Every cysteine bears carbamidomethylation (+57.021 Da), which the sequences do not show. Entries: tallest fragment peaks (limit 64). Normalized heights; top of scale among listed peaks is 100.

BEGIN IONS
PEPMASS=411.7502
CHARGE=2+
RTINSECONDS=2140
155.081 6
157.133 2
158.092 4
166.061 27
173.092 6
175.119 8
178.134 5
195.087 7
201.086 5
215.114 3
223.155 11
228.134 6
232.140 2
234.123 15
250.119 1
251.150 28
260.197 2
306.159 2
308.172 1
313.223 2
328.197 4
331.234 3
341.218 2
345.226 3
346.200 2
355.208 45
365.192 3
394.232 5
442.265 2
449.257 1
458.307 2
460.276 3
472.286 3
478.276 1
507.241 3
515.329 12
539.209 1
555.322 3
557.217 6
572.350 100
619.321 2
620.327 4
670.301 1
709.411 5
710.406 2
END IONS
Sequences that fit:
#1 IHGGLLGR | 0.99
Modified residues: none
Molecular formula: C36H63N13O9
Intensity explained: 69%
Backbone bonds with an ion: 7 of 7
Residues the ladder does not order: none
Fragment matches: 175.12: y1+ | 232.14: y2+ | 345.23: y3+ | 458.31: y4+ | 515.33: y5+ | 572.35: y6+ | 709.41: y7+ | 355.21: y7++ | 251.15: b2+ | 308.17: b3+ | 365.19: b4+ | 478.28: b5+ | 158.09: y1-NH3+ | 215.11: y2-NH3+ | 328.20: y3-NH3+ | 555.32: y6-NH3+ | 223.16: a2+ | 195.09: internal HG | 228.13: internal GGL | 341.22: internal GGLL

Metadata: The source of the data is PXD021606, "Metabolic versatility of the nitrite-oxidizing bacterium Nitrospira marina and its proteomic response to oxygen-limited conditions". The sample derives from Nitrospira marina Nb-295. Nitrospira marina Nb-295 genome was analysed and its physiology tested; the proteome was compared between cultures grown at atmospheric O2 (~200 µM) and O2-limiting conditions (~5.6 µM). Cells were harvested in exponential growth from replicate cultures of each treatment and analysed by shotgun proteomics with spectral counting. Sample conditions: strain: Nb-295; material: cells. Proteins were cut into peptides with trypsin. Instrument | Q Exactive.